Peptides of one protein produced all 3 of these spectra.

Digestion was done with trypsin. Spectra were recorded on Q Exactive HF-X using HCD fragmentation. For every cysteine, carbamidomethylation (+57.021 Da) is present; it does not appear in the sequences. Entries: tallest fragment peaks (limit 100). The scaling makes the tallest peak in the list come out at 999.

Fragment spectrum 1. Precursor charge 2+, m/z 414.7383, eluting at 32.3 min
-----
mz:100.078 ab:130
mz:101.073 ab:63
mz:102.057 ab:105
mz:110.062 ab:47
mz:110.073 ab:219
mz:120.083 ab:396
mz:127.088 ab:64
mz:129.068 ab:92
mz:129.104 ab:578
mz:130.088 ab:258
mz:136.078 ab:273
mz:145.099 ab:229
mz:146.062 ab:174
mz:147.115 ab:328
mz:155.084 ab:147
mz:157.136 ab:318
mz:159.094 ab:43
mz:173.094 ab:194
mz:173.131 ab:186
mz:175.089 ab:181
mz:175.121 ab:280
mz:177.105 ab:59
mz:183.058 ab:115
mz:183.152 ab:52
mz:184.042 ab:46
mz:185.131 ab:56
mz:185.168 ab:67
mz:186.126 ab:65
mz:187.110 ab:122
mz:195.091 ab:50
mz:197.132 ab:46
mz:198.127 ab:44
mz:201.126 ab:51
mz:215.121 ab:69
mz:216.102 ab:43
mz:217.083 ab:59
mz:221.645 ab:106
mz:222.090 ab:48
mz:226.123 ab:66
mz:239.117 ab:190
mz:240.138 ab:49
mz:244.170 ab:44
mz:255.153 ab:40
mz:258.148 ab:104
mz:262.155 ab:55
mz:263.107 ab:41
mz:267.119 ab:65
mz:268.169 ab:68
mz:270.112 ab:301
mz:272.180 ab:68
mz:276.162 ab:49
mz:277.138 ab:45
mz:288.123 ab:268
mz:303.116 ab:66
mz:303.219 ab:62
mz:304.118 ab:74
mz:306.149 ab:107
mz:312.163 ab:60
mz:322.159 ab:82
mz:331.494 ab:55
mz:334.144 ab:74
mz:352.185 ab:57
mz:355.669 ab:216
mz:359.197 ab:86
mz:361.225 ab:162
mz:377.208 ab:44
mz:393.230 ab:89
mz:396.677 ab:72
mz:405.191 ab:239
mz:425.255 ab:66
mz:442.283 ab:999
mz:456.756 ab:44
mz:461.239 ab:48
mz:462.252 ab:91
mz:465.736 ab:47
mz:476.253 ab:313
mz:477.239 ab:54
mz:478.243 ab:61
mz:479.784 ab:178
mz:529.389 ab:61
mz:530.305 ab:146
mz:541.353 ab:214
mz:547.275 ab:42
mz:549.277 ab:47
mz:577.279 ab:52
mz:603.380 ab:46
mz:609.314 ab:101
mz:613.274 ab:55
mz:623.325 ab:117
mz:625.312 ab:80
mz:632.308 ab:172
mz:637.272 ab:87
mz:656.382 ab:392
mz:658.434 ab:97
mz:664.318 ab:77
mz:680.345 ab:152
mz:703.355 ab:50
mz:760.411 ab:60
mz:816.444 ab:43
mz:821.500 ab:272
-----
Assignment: ATDVPLGR
Confidence in the match: 0.90
Runners-up: none
Peak assignments: a(2) = 145.099, b(2)-H2O = 155.084, b(2) = 173.094, y(1) = 175.121, y(4)++ = 221.645, internal-PLG = 268.169, b(3)-H2O = 270.112, b(3) = 288.123, y(4)-NH3 = 425.255, y(4) = 442.283, y(5) = 541.353, y(6) = 656.382

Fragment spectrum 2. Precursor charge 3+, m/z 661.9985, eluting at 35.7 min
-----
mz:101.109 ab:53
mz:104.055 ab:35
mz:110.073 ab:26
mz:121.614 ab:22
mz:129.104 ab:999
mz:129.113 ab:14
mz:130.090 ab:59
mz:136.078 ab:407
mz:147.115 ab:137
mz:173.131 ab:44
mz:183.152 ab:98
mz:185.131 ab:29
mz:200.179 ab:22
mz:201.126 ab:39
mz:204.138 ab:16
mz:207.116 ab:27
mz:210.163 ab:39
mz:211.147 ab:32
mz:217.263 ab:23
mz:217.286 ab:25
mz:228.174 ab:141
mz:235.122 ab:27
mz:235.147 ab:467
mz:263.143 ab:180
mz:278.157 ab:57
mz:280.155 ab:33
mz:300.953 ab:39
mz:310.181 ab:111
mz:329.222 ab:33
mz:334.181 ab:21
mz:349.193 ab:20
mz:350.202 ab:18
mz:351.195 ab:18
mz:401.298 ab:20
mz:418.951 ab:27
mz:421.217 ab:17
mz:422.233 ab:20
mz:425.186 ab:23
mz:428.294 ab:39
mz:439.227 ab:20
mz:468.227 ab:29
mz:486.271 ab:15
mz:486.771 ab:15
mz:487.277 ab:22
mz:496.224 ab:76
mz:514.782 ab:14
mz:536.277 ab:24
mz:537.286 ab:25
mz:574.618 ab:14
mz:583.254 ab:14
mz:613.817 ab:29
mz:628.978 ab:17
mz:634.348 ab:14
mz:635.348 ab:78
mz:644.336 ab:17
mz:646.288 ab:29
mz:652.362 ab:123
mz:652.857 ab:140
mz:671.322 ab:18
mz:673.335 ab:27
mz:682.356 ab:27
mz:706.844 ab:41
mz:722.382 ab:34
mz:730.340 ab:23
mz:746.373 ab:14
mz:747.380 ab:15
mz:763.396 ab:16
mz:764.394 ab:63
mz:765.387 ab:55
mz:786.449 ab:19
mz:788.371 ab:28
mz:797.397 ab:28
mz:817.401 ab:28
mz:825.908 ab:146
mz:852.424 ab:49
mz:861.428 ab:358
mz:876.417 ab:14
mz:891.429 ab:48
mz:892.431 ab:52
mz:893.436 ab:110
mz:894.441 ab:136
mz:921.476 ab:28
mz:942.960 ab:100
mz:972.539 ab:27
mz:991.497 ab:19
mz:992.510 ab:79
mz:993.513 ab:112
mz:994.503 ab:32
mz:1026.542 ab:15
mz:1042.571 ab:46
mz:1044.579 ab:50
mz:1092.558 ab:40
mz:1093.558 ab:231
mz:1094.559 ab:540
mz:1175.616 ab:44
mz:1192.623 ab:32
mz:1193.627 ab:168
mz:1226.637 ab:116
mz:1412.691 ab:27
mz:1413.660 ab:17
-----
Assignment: VYAGTEHPHAAQSPVEYK
Confidence in the match: 0.99
Runners-up: none
Peak assignments: imm. K = 101.109, imm. H = 110.073, y(1)-H2O = 129.104, y(1)-NH3 = 130.090, imm. Y = 136.078, y(1) = 147.115, a(2) = 235.147, b(2) = 263.143, y(2) = 310.181, b(3) = 334.181, y(3)-H2O = 421.217, internal-GTEH = 425.186, y(3) = 439.227, y(16)+++ = 574.618, y(11)++ = 613.817, y(17)+++ = 628.978, y(5) = 635.348, y(12)++ = 682.356, y(6) = 722.382, y(14)++ = 797.397, y(15)-NH3++ = 817.401, y(15)++ = 825.908, y(16)-H2O++ = 852.424, y(16)++ = 861.428, y(8) = 921.476, y(17)++ = 942.960, y(9) = 992.510, y(11) = 1226.637

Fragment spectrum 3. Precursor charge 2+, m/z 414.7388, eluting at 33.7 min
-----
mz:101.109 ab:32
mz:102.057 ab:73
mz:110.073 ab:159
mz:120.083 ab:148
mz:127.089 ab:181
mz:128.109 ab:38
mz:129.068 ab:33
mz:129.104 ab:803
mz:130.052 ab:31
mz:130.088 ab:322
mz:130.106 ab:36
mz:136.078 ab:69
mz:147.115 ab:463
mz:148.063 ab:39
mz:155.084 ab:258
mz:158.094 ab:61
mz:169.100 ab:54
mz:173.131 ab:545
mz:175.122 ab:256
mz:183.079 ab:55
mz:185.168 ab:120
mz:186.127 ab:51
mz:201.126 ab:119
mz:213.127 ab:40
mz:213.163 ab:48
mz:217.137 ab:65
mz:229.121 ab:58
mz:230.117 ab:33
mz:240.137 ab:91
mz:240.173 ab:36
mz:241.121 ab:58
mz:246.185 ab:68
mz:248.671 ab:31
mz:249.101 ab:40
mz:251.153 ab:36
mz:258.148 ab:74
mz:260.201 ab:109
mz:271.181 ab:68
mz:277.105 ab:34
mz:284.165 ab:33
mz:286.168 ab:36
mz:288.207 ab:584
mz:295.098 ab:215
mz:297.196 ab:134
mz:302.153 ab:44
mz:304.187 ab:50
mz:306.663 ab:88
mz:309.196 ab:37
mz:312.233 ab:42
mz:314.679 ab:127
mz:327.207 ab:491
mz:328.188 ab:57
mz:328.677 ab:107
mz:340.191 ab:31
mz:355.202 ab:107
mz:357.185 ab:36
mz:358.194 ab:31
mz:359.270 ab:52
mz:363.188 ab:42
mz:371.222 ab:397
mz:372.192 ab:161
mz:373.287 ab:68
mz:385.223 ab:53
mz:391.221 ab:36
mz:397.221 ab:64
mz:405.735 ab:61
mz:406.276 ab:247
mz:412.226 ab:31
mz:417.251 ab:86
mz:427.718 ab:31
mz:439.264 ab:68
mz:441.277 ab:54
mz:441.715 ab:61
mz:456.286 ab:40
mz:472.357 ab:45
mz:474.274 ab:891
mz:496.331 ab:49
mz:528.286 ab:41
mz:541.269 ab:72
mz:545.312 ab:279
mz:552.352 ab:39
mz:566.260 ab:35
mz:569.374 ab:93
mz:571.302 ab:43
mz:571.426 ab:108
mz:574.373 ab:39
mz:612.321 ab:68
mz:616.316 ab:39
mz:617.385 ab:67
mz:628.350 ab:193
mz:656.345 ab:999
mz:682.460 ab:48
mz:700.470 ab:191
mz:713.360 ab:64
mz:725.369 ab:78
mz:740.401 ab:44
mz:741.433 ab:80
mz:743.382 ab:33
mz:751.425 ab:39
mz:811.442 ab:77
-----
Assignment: SIT(-h2o)AGELR
Confidence in the match: 0.90
Runners-up: none
Peak assignments: imm. E = 102.057, y(1)-NH3 = 158.094, a(2) = 173.131, y(1) = 175.122, b(2) = 201.126, y(2)-NH3 = 271.181, b(3) = 284.165, y(2) = 288.207, y(6)++ = 314.679, a(4) = 327.207, b(4) = 355.202, y(7)++ = 371.222, parent-H2O++ = 405.735, b(5) = 412.226, y(3) = 417.251, y(4) = 474.274, y(5)-NH3 = 528.286, b(6) = 541.269, y(5) = 545.312, y(6) = 628.350, y(7) = 741.433

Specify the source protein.
Large ribosomal subunit protein uL13 (rplM, A0A1D2KUI6, Brochothrix thermosphacta).

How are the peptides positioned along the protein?
ATDVPLGR (21-28), SITAGELR (87-94), VYAGTEHPHAAQSPVEYK (125-142).

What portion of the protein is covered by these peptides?
Coverage = 34/145 residues = 23%.